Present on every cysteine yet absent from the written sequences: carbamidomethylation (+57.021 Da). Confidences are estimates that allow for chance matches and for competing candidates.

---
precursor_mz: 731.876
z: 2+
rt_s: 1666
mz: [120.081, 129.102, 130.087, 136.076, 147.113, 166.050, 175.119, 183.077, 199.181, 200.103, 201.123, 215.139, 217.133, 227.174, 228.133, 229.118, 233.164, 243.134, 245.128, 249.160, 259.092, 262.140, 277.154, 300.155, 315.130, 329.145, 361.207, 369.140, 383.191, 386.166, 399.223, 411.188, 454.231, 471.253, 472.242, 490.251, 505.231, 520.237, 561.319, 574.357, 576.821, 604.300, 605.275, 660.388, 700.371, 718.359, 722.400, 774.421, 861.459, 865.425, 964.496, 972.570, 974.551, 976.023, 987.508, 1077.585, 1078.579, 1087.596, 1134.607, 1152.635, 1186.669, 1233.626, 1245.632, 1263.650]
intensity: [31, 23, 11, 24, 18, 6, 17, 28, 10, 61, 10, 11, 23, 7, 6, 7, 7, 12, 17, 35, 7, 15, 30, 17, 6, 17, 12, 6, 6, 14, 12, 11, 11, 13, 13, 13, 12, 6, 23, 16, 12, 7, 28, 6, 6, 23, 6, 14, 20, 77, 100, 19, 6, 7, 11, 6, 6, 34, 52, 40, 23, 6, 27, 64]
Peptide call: AQQ[+0.9840]GIVFLDEVDK
Match probability: 0.99
Lower-ranked matches: n/a
Mods: deamidation on Q3
Elemental formula: C65H103N15O23
Monoisotopic mass: 1461.7351 Da
Organism: Homo sapiens
Observed mass: 1461.737 Da
Order not shown by the fragments: A1-Q2
Ion assignments:
147.113,y1+
262.140,y2+
361.207,y3+
490.251,y4+
605.275,y5+
718.359,y6+
865.425,y7+
964.496,y8+
1077.585,y9+
1134.607,y10+
1263.650,y11+
200.103,b2+
329.145,b3+
386.166,b4+
129.102,y1-H2O+
130.087,y1-NH3+
472.242,y4-H2O+
1245.632,y11-H2O+
183.077,b2-NH3+
369.140,b4-NH3+
201.123,LD-CO internal
229.118,LD internal
300.155,Q[+0.9840]GI internal
315.130,QQ[+0.9840]G internal
399.223,Q[+0.9840]GIV internal
505.231,FLDE internal
120.081,immonium F
1078.579,y9+ isotope

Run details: The origin of the sample is Homo sapiens. The sample: run type: fraction series; strain: HEK293; material: cells; fraction: 06. Protease used: trypsin. Fragmentation method: HCD.